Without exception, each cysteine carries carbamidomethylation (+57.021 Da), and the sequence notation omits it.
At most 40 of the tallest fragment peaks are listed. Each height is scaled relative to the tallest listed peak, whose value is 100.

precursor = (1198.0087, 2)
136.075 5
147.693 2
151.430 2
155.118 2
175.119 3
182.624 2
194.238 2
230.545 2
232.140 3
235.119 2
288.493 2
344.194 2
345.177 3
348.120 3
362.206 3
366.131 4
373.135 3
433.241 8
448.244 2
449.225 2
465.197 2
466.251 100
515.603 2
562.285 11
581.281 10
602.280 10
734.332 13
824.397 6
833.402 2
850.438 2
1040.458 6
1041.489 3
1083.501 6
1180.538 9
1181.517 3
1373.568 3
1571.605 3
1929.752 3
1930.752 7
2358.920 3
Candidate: [+26.0157]-KGSSTDYQESMDTDKDDPHGR
Match confidence: 35%
Other contenders: something else (65%)
Explained peaks: 136.075 = Y immonium | 155.118 = b1 | 175.119 = y1 | 232.140 = y2 | 235.119 = internal-PH | 345.177 = internal-TDK | 348.120 = internal-ESM | 448.244 = y4-H2O | 449.225 = y4-NH3 | 466.251 = y4 | 581.281 = y5 | 602.280 = b6 | 824.397 = y7 | 1040.458 = y9 | 1373.568 = y12 | 1571.605 = b14 | 1929.752 = b17

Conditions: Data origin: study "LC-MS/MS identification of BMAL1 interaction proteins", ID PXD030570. The sample originates from Homo sapiens. The protease here was trypsin. Acquired on Q Exactive with HCD.